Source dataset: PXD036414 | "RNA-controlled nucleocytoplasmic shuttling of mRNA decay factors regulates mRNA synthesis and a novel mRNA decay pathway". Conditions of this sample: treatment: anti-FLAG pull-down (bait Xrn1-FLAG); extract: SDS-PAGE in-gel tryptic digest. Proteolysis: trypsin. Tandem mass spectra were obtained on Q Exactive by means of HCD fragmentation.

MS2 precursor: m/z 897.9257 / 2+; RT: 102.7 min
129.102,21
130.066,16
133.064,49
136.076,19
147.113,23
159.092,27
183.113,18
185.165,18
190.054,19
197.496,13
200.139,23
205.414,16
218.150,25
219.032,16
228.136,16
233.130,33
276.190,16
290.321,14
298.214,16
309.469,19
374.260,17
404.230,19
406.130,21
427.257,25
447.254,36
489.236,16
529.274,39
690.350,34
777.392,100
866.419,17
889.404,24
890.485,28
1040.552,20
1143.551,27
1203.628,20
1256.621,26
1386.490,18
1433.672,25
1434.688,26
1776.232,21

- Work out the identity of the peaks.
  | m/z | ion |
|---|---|
| 147.11 | y_1 +K |
| 218.15 | y_2 +A |
| 404.23 | y_3 +W |
| 1040.55 | y_9 |
| 1203.63 | y_10 +Y |
| 190.05 | b_1 +[+42.0106]-M[+15.9949] |
| 406.13 | b_3 +DT |
| 129.10 | y_1-H2O |
| 200.14 | y_2-H2O |
| 889.40 | p-NH3²⁺ |
| 136.08 | immonium Y |
| 159.09 | immonium W |

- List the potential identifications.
  [+42.0106]-M[+15.9949]DTSVYSHALDIWAK
Confidence: 99%
Next best: none

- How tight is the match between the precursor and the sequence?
  m/z (calc) = 897.9220; error = +4.1 ppm.

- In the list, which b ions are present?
  b1 and b3.